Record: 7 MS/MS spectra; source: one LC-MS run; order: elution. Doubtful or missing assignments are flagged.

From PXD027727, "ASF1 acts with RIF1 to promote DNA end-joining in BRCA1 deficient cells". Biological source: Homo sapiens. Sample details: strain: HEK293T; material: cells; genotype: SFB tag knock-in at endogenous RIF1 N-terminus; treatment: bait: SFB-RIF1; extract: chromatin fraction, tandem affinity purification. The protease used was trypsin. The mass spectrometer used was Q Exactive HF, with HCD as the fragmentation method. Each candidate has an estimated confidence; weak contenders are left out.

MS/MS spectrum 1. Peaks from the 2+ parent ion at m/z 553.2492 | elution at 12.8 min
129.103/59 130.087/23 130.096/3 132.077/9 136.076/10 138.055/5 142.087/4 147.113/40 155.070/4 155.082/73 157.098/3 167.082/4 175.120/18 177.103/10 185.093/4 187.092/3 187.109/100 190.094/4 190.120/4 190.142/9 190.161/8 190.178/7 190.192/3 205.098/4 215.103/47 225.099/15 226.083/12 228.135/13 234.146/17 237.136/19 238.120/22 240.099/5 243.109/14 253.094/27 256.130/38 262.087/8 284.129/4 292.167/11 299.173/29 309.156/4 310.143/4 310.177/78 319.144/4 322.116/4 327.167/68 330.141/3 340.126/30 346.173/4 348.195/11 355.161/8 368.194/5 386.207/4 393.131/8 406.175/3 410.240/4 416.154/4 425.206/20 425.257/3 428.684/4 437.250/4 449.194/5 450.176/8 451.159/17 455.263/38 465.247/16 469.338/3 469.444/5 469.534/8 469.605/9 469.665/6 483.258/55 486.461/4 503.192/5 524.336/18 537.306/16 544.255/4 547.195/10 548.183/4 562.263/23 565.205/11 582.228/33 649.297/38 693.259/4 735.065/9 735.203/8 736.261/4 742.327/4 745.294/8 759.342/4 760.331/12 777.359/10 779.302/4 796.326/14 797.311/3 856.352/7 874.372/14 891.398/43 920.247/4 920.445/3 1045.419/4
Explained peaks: 147.113: y_1, 310.177: y_2, 425.206: y_3, 562.263: y_4, 649.297: y_5, 777.359: y_6, 891.398: y_7, 215.103: b_2, 796.326: b_7, 129.103: y_1-H2O, 130.087: y_1-NH3, 292.167: y_2-H2O, 544.255: y_4-H2O, 759.342: y_6-H2O, 760.331: y_6-NH3, 874.372: y_7-NH3, 779.302: b_7-NH3, 187.109: a_2, 322.116: int. SHD-H2O, 330.141: int. NQS, 340.126: int. SHD, 503.192: int. SHDY, 136.076: imm(Y)
Best hit: AE(me)NQSHDYK (prob. 0.90)
Modified residues: methylation on E2 | Explained intensity: 41% | Cleavages seen: 7 of 8 | Source protein: Telomere-associated protein RIF1 (RIF1, Q5UIP0) | Location: 1597-1605 | Taxon: Homo sapiens | Order not fixed by the main ion series: A1-E2

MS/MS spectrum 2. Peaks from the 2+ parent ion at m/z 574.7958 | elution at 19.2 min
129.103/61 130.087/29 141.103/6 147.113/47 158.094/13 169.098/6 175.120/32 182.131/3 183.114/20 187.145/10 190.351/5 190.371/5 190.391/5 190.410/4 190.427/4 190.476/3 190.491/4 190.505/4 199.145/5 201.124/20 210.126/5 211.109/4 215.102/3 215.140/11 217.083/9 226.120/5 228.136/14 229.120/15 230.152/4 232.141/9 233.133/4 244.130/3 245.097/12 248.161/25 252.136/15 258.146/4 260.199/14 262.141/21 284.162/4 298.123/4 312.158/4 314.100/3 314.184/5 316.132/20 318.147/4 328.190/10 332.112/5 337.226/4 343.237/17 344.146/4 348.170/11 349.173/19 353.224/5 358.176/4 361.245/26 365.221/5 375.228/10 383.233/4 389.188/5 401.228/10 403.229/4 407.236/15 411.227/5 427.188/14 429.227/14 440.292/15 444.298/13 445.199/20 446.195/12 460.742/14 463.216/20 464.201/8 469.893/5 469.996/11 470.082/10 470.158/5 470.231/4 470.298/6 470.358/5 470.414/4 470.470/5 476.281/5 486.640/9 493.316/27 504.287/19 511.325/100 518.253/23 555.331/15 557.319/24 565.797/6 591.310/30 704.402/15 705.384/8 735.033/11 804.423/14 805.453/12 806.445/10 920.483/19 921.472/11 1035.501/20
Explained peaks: 147.113: y_1, 262.141: y_2, 349.173: y_3, 463.216: y_4, 591.310: y_5, 704.402: y_6, 805.453: y_7, 403.229: y_7^2+, 920.483: y_8, 460.742: y_8^2+, 1035.501: y_9, 518.253: y_9^2+, 229.120: b_2, 344.146: b_3, 445.199: b_4, 129.103: y_1-H2O, 130.087: y_1-NH3, 244.130: y_2-H2O, 446.195: y_4-NH3, 211.109: b_2-H2O, 427.188: b_4-H2O, 201.124: a_2, 565.797: prec-H2O^2+, 314.100: int. N(deam)DT-H2O, 332.112: int. N(deam)DT, 343.237: int. TIK
Best hit: LN(deam)DTIKNSDK (prob. 0.99)
Modified residues: deamidation on N2 | Explained intensity: 37% | Cleavages seen: 9 of 9 | Source protein: Telomere-associated protein RIF1 (RIF1, Q5UIP0) | Location: 104-113 | Taxon: Homo sapiens | Order not fixed by the main ion series: none

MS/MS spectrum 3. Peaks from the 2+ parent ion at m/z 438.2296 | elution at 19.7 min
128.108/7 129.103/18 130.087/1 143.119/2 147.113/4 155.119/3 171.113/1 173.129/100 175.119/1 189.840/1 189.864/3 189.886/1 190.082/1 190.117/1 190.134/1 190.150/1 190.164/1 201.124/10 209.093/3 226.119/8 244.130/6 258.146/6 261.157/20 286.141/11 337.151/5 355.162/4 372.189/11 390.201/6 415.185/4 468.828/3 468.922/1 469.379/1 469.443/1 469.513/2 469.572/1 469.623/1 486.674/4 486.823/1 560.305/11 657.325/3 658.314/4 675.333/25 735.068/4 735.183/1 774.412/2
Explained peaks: 147.113: y_1, 261.157: y_2, 390.201: y_3, 560.305: y_5, 675.333: y_6, 201.124: b_2, 129.103: y_1-H2O, 130.087: y_1-NH3, 244.130: y_2-NH3, 372.189: y_3-H2O, 657.325: y_6-H2O, 355.162: b_4-H2O, 173.129: a_2, 143.119: int. GI-CO, 171.113: int. GI, 286.141: int. N(deam)GI, 415.185: int. N(deam)GIE
Best hit: TVN(deam)GIENK (prob. 0.99)
Modified residues: deamidation on N3 | Explained intensity: 77% | Cleavages seen: 5 of 7 | Source protein: Telomere-associated protein RIF1 (RIF1, Q5UIP0) | Location: 2383-2390 | Taxon: Homo sapiens | Order not fixed by the main ion series: T1-V2, G4-I5

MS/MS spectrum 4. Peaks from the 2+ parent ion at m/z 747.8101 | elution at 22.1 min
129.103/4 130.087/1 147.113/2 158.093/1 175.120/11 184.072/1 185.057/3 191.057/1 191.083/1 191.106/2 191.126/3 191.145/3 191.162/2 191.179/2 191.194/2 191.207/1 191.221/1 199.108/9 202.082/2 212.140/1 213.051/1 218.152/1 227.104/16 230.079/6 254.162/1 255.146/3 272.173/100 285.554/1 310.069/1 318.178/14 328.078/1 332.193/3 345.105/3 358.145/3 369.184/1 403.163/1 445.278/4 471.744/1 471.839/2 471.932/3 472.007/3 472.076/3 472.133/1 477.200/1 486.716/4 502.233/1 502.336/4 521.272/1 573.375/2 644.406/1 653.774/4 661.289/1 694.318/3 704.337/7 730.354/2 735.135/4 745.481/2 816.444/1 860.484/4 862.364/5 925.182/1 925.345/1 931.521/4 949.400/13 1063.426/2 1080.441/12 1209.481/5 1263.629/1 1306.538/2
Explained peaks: 175.120: y_1, 318.178: y_2, 661.289: y_5, 862.364: y_7, 949.400: y_8, 1080.441: y_9, 1209.481: y_10, 1306.538: y_11, 653.774: y_11^2+, 158.093: y_1-NH3, 1063.426: y_9-NH3, 358.145: int. PEM
Best hit: TSPEMSNSNNDE(me)R (prob. 0.90)
Modified residues: methylation on E12 | Explained intensity: 23% | Cleavages seen: 8 of 12 | Source protein: Telomere-associated protein RIF1 (RIF1, Q5UIP0) | Location: 1161-1173 | Taxon: Homo sapiens | Order not fixed by the main ion series: T1-S2, N7-S8, N9-D11

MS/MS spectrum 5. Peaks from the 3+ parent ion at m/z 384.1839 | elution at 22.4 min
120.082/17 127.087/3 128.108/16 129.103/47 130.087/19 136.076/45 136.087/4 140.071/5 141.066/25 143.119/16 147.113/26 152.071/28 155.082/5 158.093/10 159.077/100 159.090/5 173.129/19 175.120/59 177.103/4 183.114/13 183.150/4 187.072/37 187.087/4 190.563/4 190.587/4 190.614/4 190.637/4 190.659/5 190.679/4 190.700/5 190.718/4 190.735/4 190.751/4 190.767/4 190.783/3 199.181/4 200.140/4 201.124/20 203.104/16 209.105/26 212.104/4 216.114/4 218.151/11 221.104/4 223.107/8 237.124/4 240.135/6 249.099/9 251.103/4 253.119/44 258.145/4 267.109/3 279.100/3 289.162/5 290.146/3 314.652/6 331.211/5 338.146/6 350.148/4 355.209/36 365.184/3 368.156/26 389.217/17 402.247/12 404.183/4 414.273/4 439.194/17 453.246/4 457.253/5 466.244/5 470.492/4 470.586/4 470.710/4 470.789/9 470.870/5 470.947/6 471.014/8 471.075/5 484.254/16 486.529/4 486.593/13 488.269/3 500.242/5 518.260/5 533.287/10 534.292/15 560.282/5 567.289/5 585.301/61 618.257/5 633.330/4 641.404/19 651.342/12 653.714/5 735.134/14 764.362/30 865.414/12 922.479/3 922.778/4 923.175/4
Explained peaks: none
Best hit: unknown

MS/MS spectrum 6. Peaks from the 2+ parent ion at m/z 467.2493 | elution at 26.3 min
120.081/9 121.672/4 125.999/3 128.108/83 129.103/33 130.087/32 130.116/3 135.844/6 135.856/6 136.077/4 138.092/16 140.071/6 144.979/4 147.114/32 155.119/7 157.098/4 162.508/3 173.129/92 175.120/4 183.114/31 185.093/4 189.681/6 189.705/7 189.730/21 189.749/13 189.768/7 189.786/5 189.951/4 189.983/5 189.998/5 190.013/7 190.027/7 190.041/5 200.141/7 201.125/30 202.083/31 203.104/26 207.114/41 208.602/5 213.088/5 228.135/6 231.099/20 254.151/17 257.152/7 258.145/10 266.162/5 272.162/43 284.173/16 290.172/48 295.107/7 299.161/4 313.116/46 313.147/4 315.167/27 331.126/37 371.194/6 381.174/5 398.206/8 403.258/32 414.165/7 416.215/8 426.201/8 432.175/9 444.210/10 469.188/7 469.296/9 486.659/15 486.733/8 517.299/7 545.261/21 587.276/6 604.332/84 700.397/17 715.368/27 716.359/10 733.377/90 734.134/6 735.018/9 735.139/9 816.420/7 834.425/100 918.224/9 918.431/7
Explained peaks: 147.114: y_1, 290.172: y_2, 403.258: y_3, 517.299: y_4, 604.332: y_5, 733.377: y_6, 834.425: y_7, 201.125: b_2, 129.103: y_1-H2O, 130.087: y_1-NH3, 272.162: y_2-H2O, 715.368: y_6-H2O, 716.359: y_6-NH3, 816.420: y_7-H2O, 183.114: b_2-H2O, 173.129: a_2, 200.141: int. NL-CO, 202.083: int. SN, 203.104: int. TE-CO, 213.088: int. TE-H2O, 228.135: int. NL, 231.099: int. TE, 257.152: int. LE(me), 313.116: int. ESN-H2O, 315.167: int. SNL, 331.126: int. ESN, 371.194: int. NLE(me), 432.175: int. TESN, 444.210: int. ESNL
Best hit: VTESNLE(me)K (prob. 0.90)
Modified residues: methylation on E7 | Explained intensity: 64% | Cleavages seen: 7 of 7 | Source protein: Telomere-associated protein RIF1 (RIF1, Q5UIP0) | Location: 1906-1913 | Taxon: Homo sapiens | Order not fixed by the main ion series: none

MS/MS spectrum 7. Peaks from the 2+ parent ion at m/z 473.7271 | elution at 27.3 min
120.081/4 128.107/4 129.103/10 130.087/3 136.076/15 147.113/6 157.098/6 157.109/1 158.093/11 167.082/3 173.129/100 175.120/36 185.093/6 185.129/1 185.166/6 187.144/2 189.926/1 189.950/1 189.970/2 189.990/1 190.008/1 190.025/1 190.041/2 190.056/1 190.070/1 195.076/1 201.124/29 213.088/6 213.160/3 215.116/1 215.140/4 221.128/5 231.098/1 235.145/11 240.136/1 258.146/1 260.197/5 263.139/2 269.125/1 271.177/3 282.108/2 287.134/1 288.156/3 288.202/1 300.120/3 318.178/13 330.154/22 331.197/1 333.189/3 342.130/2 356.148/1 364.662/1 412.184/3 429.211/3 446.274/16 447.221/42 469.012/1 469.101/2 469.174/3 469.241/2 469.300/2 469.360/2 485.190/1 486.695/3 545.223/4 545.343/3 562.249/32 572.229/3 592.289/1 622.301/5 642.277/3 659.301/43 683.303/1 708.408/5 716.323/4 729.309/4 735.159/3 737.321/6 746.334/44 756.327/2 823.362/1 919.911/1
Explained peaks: 175.120: y_1, 318.178: y_2, 447.221: y_3, 562.249: y_4, 659.301: y_5, 330.154: y_5^2+, 746.334: y_6, 201.124: b_2, 288.156: b_3, 157.109: y_1-H2O, 158.093: y_1-NH3, 429.211: y_3-H2O, 545.223: y_4-NH3, 642.277: y_5-NH3, 729.309: y_6-NH3, 364.662: y_6-H2O^2+, 173.129: a_2, 157.098: int. SP-CO, 167.082: int. SP-H2O, 185.093: int. SP, 213.088: int. PD, 282.108: int. SPD-H2O, 300.120: int. SPD, 342.130: int. PDE, 485.190: int. PDEE(me)
Best hit: SLSPDEE(me)R (prob. 0.80) / SLSPDE(me)ER (prob. 0.10)
Source protein: Telomere-associated protein RIF1 (RIF1, Q5UIP0) | Location: 2391-2398 | Taxon: Homo sapiens